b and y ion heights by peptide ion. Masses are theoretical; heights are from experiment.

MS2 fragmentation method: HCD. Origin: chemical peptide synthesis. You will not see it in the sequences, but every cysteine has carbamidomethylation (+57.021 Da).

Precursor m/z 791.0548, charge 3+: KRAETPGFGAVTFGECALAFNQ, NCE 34
147.076 (100) [y1]
261.119 (47) [y2]
285.203 (3) [b2]
342.195 (2) [b6++]
370.706 (1) [b7++]
408.188 (8) [y3]
444.240 (6) [b8++]
472.751 (9) [b9++]
479.225 (2) [y4]
485.283 (6) [b4]
508.270 (29) [b10++]
557.804 (15) [b11++]
586.331 (15) [b5]
592.309 (2) [y5]
608.328 (14) [b12++]
681.862 (13) [b13++]
710.373 (11) [b14++]
740.405 (6) [b7]
774.894 (17) [b15++]
854.909 (16) [b16++]
887.473 (7) [b8]
890.428 (36) [b17++]
944.495 (7) [b9]
946.970 (14) [b18++]
982.488 (13) [b19++]
1015.532 (15) [b10]
1056.023 (3) [b20++]
1114.600 (11) [b11]
1215.648 (5) [b12]
1362.716 (4) [b13]

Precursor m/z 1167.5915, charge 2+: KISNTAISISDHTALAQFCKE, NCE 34
242.186 (33) [b2]
276.155 (76) [y2]
436.186 (100) [y3]
583.254 (76) [y4]
615.346 (57) [b6]
711.313 (29) [y5]
720.378 (47) [b14++]
728.430 (60) [b7]
776.920 (31) [b15++]
782.350 (74) [y6]
812.439 (40) [b16++]
895.434 (46) [y7]
966.471 (34) [y8]
1067.519 (39) [y9]
1204.578 (39) [y10]
1406.637 (40) [y12]

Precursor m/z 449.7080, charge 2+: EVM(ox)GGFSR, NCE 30
175.119 (9) [y1]
229.118 (6) [b2]
262.151 (14) [y2]
335.652 (16) [y6++]
376.154 (1) [b3]
385.187 (2) [y7++]
466.241 (18) [y4]
523.262 (100) [y5]
670.298 (28) [y6]

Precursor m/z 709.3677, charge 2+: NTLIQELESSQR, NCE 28
175.119 (5) [y1]
216.098 (43) [b2]
303.178 (4) [y2]
329.182 (57) [b3]
390.210 (10) [y3]
442.266 (20) [b4]
477.242 (26) [y4]
488.738 (5) [y8++]
545.280 (4) [y9++]
570.325 (3) [b5]
601.822 (3) [y10++]
606.284 (29) [y5]
652.346 (1) [y11++]
699.367 (6) [b6]
719.368 (30) [y6]
812.451 (2) [b7]
848.411 (41) [y7]
941.494 (2) [b8]
976.469 (100) [y8]
1028.526 (1) [b9]
1089.553 (55) [y9]
1202.638 (18) [y10]

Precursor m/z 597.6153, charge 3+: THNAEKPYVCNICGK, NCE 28
147.113 (10) [y1]
204.134 (12) [y2]
239.114 (78) [b2]
353.157 (8) [b3]
364.165 (10) [y3]
471.227 (7) [b8++]
520.762 (4) [b9++]
553.237 (11) [b5]
555.757 (18) [y9++]
591.292 (11) [y5]
657.798 (6) [b11++]
681.331 (9) [b6]
684.326 (5) [y11++]
714.340 (4) [b12++]
719.844 (18) [y12++]
751.323 (21) [y6]
776.866 (100) [y13++]
778.384 (7) [b7]
850.391 (12) [y7]
1013.454 (7) [y8]
1110.507 (22) [y9]

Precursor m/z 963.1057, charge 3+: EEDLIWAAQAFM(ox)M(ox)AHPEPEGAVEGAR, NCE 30
175.119 (8) [y1]
303.178 (5) [y3]
374.119 (48) [b3]
487.203 (43) [b4]
600.288 (17) [b5]
659.347 (13) [y7]
857.404 (6) [b7]
880.890 (18) [y16++]
885.442 (35) [y9]
916.409 (20) [y17++]
980.438 (7) [y18++]
1014.485 (6) [y10]
1015.957 (38) [y19++]
1051.475 (33) [y20++]
1111.538 (100) [y11]
1144.515 (41) [y21++]
1201.057 (7) [y22++]
1248.597 (19) [y12]

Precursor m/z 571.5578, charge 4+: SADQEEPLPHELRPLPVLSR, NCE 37
159.076 (29) [b2]
175.119 (18) [y1]
262.151 (3) [y2]
274.103 (6) [b3]
375.235 (3) [y3]
439.598 (8) [y11+++]
471.949 (28) [y12+++]
525.843 (13) [y9++]
541.995 (5) [y14+++]
590.364 (12) [y10++]
658.893 (16) [y11++]
707.420 (100) [y12++]
763.962 (10) [y13++]
781.493 (8) [y7]
812.488 (71) [y14++]
877.010 (11) [y15++]
941.531 (11) [y16++]
1011.536 (7) [b18++]

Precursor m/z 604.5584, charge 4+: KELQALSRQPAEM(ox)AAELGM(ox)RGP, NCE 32
116.071 (9) [y1]
173.092 (8) [y2]
250.147 (1) [b4++]
258.145 (2) [b2]
267.129 (7) [y5++]
285.666 (1) [b5++]
323.671 (17) [y6++]
329.193 (7) [y3]
342.208 (3) [b6++]
352.205 (2) [b9+++]
371.229 (3) [b3]
385.724 (1) [b7++]
388.192 (1) [y7++]
408.235 (5) [b11+++]
423.711 (2) [y8++]
451.249 (5) [b12+++]
463.775 (5) [b8++]
476.229 (13) [y4]
500.261 (20) [b13+++]
523.940 (2) [b14+++]
527.804 (33) [b9++]
533.250 (100) [y5]
570.325 (12) [b5]
576.330 (5) [b10++]
611.849 (38) [b11++]
646.334 (49) [y6]
647.335 (15) [b18+++]
676.370 (67) [b12++]
683.409 (4) [b6]
749.888 (58) [b13++]
767.388 (2) [b21+++]
775.377 (50) [y7]
785.406 (57) [b14++]
820.925 (22) [b15++]
846.414 (10) [y8]
885.446 (28) [b16++]
917.451 (4) [y9]
1054.600 (3) [b9]

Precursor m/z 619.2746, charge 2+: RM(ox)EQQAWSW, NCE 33
205.097 (70) [y1]
281.126 (8) [b4++]
292.129 (100) [y2]
304.144 (3) [b2]
345.155 (25) [b5++]
380.674 (7) [b6++]
433.186 (11) [b3]
473.714 (6) [b7++]
478.208 (2) [y3]
517.230 (5) [b8++]
561.245 (13) [b4]
689.304 (31) [b5]
760.341 (90) [b6]
946.420 (52) [b7]
1033.452 (28) [b8]

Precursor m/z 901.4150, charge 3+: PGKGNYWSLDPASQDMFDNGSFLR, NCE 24
175.119 (9) [y1]
283.176 (5) [b3]
435.271 (6) [y3]
559.767 (21) [b10++]
579.325 (11) [y5]
617.304 (9) [b6]
643.812 (9) [b12++]
665.298 (5) [y11++]
687.328 (6) [b13++]
693.368 (28) [y6]
708.814 (6) [y12++]
751.357 (8) [b14++]
792.859 (100) [y14++]
803.383 (15) [b7]
808.395 (41) [y7]
808.871 (48) [b15++]
850.373 (10) [y15++]
874.391 (18) [b16++]
890.416 (19) [b8]
947.925 (8) [b17++]
950.431 (5) [y17++]
955.463 (56) [y8]
1003.500 (14) [b9]
1062.460 (4) [b19++]
1086.504 (31) [y9]
1118.526 (67) [b10]
1201.531 (40) [y10]
1286.616 (10) [b12]
1329.589 (13) [y11]
1373.648 (5) [b13]
1416.621 (17) [y12]
1584.711 (7) [y14]

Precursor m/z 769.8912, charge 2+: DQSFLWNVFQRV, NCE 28
118.086 (4) [y1]
244.093 (53) [b2]
274.187 (15) [y2]
331.125 (28) [b3]
402.246 (13) [y3]
478.193 (9) [b4]
549.314 (53) [y4]
591.277 (19) [b5]
648.383 (19) [y5]
712.378 (9) [y11++]
762.426 (63) [y6]
777.357 (9) [b6]
948.505 (100) [y7]
990.468 (11) [b8]
1061.589 (79) [y8]
1208.657 (18) [y9]
1295.690 (29) [y10]

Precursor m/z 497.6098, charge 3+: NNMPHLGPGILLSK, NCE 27
147.113 (9) [y1]
229.093 (25) [b2]
230.660 (5) [y4++]
234.145 (12) [y2]
347.229 (9) [y3]
360.134 (6) [b3]
364.239 (18) [y7++]
392.750 (3) [y8++]
460.313 (17) [y4]
517.821 (40) [y10++]
566.348 (100) [y11++]
630.419 (13) [y6]
631.868 (24) [y12++]
672.858 (7) [b13++]
688.890 (19) [y13++]
727.471 (12) [y7]
784.493 (27) [y8]
897.577 (14) [y9]

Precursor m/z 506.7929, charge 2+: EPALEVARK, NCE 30
147.113 (25) [y1]
227.103 (12) [b2]
303.214 (5) [y2]
358.227 (24) [y6++]
374.251 (37) [y3]
393.745 (32) [y7++]
411.224 (5) [b4]
442.272 (48) [y8++]
473.319 (75) [y4]
602.362 (100) [y5]
715.446 (31) [y6]
786.483 (41) [y7]
866.473 (10) [b8]